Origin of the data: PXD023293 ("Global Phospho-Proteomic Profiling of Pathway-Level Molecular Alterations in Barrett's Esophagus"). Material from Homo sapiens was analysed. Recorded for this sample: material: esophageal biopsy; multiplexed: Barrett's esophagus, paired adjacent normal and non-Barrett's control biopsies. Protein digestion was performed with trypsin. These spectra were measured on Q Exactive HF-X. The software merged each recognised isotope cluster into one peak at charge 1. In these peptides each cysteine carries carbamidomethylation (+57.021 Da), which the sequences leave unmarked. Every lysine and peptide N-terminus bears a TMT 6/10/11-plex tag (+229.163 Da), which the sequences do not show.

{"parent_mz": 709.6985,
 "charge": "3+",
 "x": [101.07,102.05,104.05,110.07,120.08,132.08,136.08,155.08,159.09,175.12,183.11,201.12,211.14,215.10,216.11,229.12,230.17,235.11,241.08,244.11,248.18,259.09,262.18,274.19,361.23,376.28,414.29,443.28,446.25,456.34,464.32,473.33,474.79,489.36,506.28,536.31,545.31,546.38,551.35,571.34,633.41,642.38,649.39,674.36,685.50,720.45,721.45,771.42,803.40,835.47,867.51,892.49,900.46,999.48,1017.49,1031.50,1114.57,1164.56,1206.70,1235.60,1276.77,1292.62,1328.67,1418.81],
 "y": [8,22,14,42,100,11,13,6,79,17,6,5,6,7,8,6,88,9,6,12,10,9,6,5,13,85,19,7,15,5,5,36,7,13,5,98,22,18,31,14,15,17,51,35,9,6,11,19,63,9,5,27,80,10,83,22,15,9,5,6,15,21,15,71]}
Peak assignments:
y1 376.28
y2 536.31
y3 649.39
y4 835.47
y5 892.49
b2 446.25
b3 545.31
b4 674.36
b5 803.40
b7 1017.49
b8 1164.56
b9 1235.60
b10 1292.62
b7-H2O 999.48
int(EV-CO) 201.12
int(VD) 215.10
int(GW-CO) 216.11
int(EV) 229.12
int(EE-H2O) 241.08
int(GW) 244.11
int(EE) 259.09
imm(E) 102.05
imm(F) 120.08
imm(W) 159.09
cleaved tag 230.17
Top candidate: SEVEEVDFAGWLCK [99%]
PTMs: only the fixed ones | Formula: C90[13C]8H149N19[15N]2O29S | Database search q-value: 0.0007 | From protein: Dual specificity mitogen-activated protein kinase kinase 2 (MAP2K2, P36507) | Residues: 372-385 | Organism: Homo sapiens | Measured neutral mass: 2126.074 Da | Residues whose order the peaks leave open: S1-E2, V6-D7